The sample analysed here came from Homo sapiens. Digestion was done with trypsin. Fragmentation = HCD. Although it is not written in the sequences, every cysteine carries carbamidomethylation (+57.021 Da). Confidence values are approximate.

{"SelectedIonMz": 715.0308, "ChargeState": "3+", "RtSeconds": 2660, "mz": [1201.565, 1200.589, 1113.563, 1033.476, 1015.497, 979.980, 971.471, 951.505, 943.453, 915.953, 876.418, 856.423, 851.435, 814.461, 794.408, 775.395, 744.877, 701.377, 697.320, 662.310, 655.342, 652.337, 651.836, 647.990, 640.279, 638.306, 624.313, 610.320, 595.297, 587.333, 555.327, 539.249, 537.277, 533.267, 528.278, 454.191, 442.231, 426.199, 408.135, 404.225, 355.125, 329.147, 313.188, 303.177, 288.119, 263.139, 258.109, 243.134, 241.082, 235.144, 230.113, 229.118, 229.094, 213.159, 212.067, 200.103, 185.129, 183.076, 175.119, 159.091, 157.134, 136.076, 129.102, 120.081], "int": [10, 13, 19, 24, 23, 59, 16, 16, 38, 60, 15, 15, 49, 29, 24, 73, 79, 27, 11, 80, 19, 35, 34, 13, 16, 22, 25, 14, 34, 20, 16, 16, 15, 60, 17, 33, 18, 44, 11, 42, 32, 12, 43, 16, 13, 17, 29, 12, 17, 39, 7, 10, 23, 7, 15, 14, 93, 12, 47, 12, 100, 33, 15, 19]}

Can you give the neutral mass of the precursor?
(m/z − 1.00728) × 3 = 2142.071 Da.

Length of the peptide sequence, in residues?
17 amino acid residues.

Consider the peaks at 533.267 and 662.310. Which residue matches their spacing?
Peak-to-peak difference 129.043; matches glutamate (E), residue mass 129.043.

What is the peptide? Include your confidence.
LAQENVWLREELEETQR - 99%

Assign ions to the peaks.
y1: 175.119
y2: 303.177
y3: 404.225
y4: 533.267
y5: 662.310
y6: 775.395
y8: 1033.476
y9^2+: 595.297
y10^2+: 651.836
y11^2+: 744.877
y12^2+: 794.408
y13^2+: 851.435
y14^2+: 915.953
y15^2+: 979.980
y16^2+: 1015.497
b2: 185.129
b3: 313.188
b4: 442.231
b6: 655.342
y15-17^2+: 971.471
b5-17: 539.249
a2: 157.134
internal AQ: 200.103
internal TQ: 230.113
internal EL: 243.134
internal QE: 258.109
internal AQE: 329.147
internal LREE: 528.278
imm. W: 159.091
y10^2+ 13C: 652.337

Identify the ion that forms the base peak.
That peak, m/z 157.134, is a2: the first 2 residues (LA), charge 1+, minus CO.

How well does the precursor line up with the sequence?
Referenced to the computed m/z of 715.0308, the error is 0.0 ppm.